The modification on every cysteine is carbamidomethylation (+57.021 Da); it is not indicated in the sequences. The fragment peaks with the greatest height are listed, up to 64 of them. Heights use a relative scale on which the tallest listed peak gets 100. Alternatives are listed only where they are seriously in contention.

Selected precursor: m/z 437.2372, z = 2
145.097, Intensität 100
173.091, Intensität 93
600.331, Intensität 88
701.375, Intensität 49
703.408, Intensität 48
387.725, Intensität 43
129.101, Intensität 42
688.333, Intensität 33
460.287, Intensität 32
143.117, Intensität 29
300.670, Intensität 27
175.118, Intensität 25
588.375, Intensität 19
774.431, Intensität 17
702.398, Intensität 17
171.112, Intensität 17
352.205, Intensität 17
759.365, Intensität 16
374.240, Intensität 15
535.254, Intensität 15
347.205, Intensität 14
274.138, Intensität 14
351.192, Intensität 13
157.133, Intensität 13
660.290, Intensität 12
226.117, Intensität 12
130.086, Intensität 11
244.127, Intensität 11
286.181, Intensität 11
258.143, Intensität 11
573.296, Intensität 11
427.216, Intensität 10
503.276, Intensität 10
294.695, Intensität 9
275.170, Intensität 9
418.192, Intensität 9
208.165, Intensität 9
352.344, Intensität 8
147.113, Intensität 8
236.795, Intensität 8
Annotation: 129.10 [y1-H2O]; 130.09 [y1-NH3]; 145.10 [a2]; 147.11 [y1]; 173.09 [b2]; 258.14 [y2-NH3]; 274.14 [b3]; 275.17 [y2]; 300.67 [y5++]; 351.19 [y6++]; 374.24 [y3]; 427.22 [internal TPEV]; 503.28 [y4]; 600.33 [y5]; 701.38 [y6]
Candidates:
#1 TATPEVQK (very strong)
Mods: none
Elemental formula: C37H64N10O14
Calculated mass: 872.4603 Da
Mass error: -0.6 ppm
Intensity explained: 53%
Backbone bonds with an ion: 6 of 7
From protein: Probable arginine kinase ZC434.8 (ZC434.8, Q27535)
Taxon: Caenorhabditis elegans

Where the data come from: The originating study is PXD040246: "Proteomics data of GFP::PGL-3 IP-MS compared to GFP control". Species: Caenorhabditis elegans. The digest was prepared with trypsin. Instrument and fragmentation method: Orbitrap Exploris 480, HCD.